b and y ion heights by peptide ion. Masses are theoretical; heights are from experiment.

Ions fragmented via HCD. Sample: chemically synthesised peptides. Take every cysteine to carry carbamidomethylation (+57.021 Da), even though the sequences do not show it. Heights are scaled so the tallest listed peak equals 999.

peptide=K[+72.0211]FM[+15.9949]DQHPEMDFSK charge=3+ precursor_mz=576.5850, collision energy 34
147.113	478	y1
234.145	258	y2
248.117	56	b3 2+
348.192	212	b2
381.213	356	y3
427.192	212	y7 2+
495.227	50	b3
495.721	74	y8 2+
496.240	86	y4
551.237	155	b8 2+
610.254	48	b4
617.264	84	y10 2+
627.281	236	y5
674.271	60	b10 2+
690.782	183	y11 2+
738.313	111	b5
756.323	141	y6
764.316	184	y12 2+
853.376	999	y7
972.424	40	b7
990.435	103	y8
1101.467	40	b8
1233.521	46	y10

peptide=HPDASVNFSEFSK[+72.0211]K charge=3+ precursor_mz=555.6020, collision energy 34
147.113	235	y1
235.119	371	b2
291.168	37	y4 2+
347.229	437	y2
350.146	46	b3
421.183	139	b4
434.261	694	y3
434.701	23	b8 2+
508.215	577	b5
579.295	111	y9 2+
581.329	864	y4
607.283	390	b6
710.372	568	y5
721.326	999	b7
797.404	844	y6
868.395	143	b8
944.472	229	y7
955.427	31	b9
1058.515	68	y8
1084.469	36	b10

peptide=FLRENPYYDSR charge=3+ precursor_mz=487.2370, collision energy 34
175.119	130	y1
261.160	16	b2
262.151	999	y2
270.624	17	y4 2+
330.677	55	b5 2+
377.178	191	y3
379.203	88	b6 2+
400.682	49	y6 2+
417.261	37	b3
460.735	50	b7 2+
522.225	17	y8 2+
540.241	643	y4
546.303	70	b4
600.276	40	y9 2+
656.818	29	y10 2+
660.346	988	b5
703.305	211	y5
757.399	14	b6
800.357	75	y6
920.462	111	b7

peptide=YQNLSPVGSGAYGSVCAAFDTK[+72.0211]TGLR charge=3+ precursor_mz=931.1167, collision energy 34
175.119	999	y1
288.203	132	y2
292.129	485	b2
345.224	297	y3
406.172	343	b3
446.272	271	y4
519.256	123	b4
606.288	305	b5
747.436	775	y6
862.463	650	y7
1009.531	908	y8
1074.521	135	b11
1080.568	975	y9
1151.605	429	y10
1224.063	276	b23 2+
1294.606	136	b13